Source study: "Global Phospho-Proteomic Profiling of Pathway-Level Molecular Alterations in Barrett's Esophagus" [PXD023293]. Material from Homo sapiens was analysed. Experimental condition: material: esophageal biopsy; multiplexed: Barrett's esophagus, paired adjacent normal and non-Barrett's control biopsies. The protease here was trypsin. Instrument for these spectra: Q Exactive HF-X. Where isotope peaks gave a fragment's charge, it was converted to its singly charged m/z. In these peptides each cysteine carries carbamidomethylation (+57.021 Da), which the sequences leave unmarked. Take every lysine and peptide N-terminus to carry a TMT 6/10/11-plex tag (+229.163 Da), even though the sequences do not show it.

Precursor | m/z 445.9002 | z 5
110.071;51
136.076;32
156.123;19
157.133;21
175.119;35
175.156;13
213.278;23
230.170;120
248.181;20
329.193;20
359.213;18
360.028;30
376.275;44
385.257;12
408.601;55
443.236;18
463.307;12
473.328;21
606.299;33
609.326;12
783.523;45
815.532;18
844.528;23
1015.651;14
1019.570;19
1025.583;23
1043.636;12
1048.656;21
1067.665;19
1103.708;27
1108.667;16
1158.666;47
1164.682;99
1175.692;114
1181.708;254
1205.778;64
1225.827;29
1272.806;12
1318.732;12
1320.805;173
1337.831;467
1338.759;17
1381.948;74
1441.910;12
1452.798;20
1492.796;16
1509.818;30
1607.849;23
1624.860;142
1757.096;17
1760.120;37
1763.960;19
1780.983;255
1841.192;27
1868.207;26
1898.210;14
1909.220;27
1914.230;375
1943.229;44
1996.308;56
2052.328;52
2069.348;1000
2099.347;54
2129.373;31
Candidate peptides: {"EQKPPKKPK": 0.90}
Modifications: only the fixed ones
Formula: C89[13C]20H186N19[15N]5O23
Error: +0.0 ppm
Bond coverage: 4 of 8
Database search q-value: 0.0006
Protein match: Methyl-CpG-binding protein 2 (MECP2, P51608)
Neutral mass: 2224.465 Da
Stretches of unproven order: Q2-K3, P4-K7
Marked peaks: [(230.170, "whole tag"), (359.213, "b(1)"), (376.275, "y(1)"), (473.328, "y(2)"), (844.528, "b(3)"), (1381.948, "y(6)")]